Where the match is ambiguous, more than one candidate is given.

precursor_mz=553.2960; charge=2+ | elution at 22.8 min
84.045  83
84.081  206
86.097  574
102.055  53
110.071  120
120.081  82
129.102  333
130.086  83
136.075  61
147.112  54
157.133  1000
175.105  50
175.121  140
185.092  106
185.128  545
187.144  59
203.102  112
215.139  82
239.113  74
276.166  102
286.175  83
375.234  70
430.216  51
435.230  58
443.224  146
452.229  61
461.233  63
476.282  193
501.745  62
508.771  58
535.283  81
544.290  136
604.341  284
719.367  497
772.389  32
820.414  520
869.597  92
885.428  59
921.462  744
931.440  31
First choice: ALTTDQTVTR, 99%
PTMs: none; Calculated mass: 1104.5775 Da; Share of listed intensity explained: 76%; Protein's organism: Nasonia vitripennis; Precursor neutral mass: 1104.577 Da
Ions assigned: {"84.045": "imm Q-NH3", "86.097": "imm L/I", "157.133": "a2", "175.121": "y1", "185.092": "int(TT-H2O)", "185.128": "b2", "187.144": "int(LT-CO)", "203.102": "int(TT)", "215.139": "int(LT)", "276.166": "y2", "286.175": "b3", "375.234": "y3", "452.229": "y8-H2O²⁺", "461.233": "y8²⁺", "476.282": "y4", "508.771": "y9-H2O²⁺", "544.290": "precursor-H2O²⁺", "604.341": "y5", "719.367": "y6", "820.414": "y7", "921.462": "y8"}

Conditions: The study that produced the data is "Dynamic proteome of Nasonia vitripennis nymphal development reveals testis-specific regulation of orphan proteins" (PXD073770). The sample under study is from Nasonia vitripennis. Proteins were proteolysed with trypsin. Tandem mass spectra were obtained on Q Exactive HF.